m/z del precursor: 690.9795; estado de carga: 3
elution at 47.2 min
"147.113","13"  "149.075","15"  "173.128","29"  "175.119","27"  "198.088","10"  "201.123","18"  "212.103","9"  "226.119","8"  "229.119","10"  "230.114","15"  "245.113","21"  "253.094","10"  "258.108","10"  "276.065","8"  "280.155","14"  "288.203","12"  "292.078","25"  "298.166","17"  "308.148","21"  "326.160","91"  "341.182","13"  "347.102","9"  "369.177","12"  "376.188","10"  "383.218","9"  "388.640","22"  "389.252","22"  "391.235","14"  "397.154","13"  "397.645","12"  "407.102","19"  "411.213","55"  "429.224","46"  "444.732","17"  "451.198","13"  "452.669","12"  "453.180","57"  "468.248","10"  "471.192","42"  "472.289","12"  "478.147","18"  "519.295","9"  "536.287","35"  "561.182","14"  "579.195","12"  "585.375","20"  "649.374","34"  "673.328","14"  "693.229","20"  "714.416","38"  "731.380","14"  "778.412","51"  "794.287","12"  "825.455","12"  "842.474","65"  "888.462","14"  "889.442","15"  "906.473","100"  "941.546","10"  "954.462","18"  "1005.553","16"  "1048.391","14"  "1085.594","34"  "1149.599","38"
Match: MC[+58.0055]NATNTQGSVQEIM[+15.9949]TLR - probable
Peak identities: y7 (906.47), y7-CH4SO (842.47), y6 (778.41), y10 (1149.60), y6-CH4SO (714.42), y4 (536.29), y5 (649.37), y10-CH4SO (1085.59), y1 (175.12), y3 (389.25), b6 (693.23), y5-CH4SO (585.38), b3 (407.10), b4 (478.15), y7-H2O++ (444.73), y8 (1005.55), y7-NH3 (889.44), y7-H2O (888.46), b5-H2O (561.18), b10-H2O (1048.39), b7 (794.29), y4-CH4SO (472.29), y2 (288.20), b5 (579.20), y8-CH4SO (941.55), internal-C[+58.0055]NA (347.10)

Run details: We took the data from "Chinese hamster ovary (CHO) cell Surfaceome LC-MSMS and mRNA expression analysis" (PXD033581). Species sampled: Cricetulus griseus. The study characterises the cell surface proteome (surfaceome) of Chinese hamster ovary (CHO) production cells by cell surface capture of N-glycoproteins, combined with mRNA expression data, to find growth and survival signaling receptors and ligands. It is a descriptive inventory without experimental groups. Sample details: strain: CHO cells; material: cells; extract: cell surface capture N-glycopeptides (biotin hydrazide, streptavidin, PNGaseF release). The proteins underwent trypsin digestion. Source instrument: Q Exactive HF-X.